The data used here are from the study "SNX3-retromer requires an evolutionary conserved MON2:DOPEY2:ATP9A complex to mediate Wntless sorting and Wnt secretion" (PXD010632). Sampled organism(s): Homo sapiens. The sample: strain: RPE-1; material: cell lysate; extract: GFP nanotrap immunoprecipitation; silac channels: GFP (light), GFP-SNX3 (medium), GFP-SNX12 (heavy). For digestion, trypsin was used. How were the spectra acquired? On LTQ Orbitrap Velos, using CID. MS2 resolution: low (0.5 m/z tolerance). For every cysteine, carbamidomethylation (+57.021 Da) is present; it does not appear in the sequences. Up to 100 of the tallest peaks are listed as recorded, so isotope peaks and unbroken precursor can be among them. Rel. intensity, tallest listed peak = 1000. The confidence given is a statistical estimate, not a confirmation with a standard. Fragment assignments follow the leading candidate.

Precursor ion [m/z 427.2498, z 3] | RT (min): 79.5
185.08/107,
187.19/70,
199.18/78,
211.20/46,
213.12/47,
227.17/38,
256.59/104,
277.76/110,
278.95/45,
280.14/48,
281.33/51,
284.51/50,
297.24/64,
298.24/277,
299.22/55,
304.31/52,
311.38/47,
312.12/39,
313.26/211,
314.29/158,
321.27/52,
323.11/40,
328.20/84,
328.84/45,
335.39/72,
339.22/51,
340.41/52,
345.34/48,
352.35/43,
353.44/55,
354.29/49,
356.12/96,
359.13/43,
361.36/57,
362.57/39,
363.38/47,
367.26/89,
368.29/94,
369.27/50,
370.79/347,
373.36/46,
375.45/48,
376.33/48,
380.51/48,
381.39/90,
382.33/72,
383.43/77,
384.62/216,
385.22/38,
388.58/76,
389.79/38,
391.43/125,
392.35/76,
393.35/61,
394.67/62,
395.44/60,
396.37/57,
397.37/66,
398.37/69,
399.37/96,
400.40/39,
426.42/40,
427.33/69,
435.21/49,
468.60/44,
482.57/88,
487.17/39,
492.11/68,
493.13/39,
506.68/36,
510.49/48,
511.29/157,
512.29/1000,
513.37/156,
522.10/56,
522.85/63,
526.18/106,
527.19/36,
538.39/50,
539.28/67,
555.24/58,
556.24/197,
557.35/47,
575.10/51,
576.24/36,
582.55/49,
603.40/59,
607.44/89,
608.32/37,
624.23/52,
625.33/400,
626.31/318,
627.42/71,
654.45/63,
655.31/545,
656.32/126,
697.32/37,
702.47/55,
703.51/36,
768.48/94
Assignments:
y1: 185.08
y4: 512.29
y5: 625.33
y5++: 313.26
b4: 556.24
b5: 655.31
b5++: 328.20
b6: 768.48
b6++: 384.62
y2 or b2: 298.24
y4 13C: 513.37
b4 13C: 557.35
b5 13C: 656.32
Putative peptide: MR[Label:13C(6)15N(4)]EEVITLIR[Label:13C(6)15N(4)] (prob. 99%)
Modified residues: a heavy SILAC label on R2 and a heavy SILAC label on R10; Formula: C42[13C]12H98N8[15N]8O16S; Bonds covered: 4 of 9; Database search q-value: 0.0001; From protein: Ras GTPase-activating-like protein IQGAP1 (IQGAP1, P46940); Position in protein: 892-901; Neutral mass: 1278.728 Da; Order not fixed by the main ion series: M1-E4, T7-I9